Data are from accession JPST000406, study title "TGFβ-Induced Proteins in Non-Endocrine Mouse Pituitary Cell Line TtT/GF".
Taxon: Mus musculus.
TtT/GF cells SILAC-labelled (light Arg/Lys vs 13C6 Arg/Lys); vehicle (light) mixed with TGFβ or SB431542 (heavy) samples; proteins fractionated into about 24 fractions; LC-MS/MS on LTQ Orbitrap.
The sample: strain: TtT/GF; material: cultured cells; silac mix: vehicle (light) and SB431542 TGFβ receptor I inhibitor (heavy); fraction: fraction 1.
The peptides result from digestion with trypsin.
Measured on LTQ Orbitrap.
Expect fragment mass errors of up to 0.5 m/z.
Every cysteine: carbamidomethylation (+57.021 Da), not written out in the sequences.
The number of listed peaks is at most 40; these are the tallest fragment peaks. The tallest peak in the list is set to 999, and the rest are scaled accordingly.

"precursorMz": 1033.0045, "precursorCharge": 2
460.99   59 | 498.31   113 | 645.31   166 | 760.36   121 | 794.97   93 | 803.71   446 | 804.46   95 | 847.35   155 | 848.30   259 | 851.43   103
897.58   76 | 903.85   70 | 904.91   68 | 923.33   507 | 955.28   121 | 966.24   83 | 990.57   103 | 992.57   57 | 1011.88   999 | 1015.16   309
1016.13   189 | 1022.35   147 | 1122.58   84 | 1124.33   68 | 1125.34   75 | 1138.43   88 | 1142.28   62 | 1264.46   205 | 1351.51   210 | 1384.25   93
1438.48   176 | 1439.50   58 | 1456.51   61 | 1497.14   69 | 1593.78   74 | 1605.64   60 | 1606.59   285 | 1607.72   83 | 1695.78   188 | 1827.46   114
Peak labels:
| m/z | ion |
|---|---|
| 498.31 | y4+ |
| 645.31 | y5+ +F |
| 760.36 | y6+ +D |
| 923.33 | y7+ +Y |
| 1022.35 | y8+ +V |
| 1264.46 | y11+ +GNA |
| 1351.51 | y12+ +S |
| 1438.48 | y13+ +S |
| 1606.59 | y15+ +PA |
| 803.71 | y15++ |
| 847.35 | y16++ +S |
| 903.85 | y17++ +L |
| 1142.28 | b12+ |
| 1827.46 | b17+ |
| 794.97 | y15-H2O++ |
| 955.28 | b10-NH3+ |
| 1124.33 | b12-H2O+ |
| 1125.34 | b12-NH3+ |
| 1439.50 | y13+ 13C |
| 1607.72 | y15+ 13C |
Top candidate: EELSPASSGNAVYDFFIGR[Label:13C(6)]
P(correct): 99%
Other possibilities: none found
Formula: C86[13C]6H135N23O31
Theoretical neutral mass: 2063.9896 Da
Share of listed intensity explained: 51%
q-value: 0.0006
Source protein: Delta(14)-sterol reductase LBR (Lbr, Q3U9G9)
Neutral mass: 2063.994 Da
Order taken from the database: P5-A6, G9-A11, F16-I17, G18-R19